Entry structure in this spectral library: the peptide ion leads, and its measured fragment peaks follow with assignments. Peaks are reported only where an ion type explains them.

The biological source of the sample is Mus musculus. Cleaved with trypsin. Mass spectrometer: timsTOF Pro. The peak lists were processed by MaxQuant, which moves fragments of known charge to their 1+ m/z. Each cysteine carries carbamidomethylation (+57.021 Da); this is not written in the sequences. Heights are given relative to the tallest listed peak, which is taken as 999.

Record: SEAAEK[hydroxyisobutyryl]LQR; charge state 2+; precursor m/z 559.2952
217.083	105	b2
288.118	134	b3
303.176	87	y2
415.739	88	y6 2+
416.263	178	y3
488.200	56	b5
630.390	181	y4
702.323	95	b6
759.434	414	y5
815.408	102	b7
830.476	595	y6
901.510	999	y7
943.469	58	b8
Estimated probability: 90%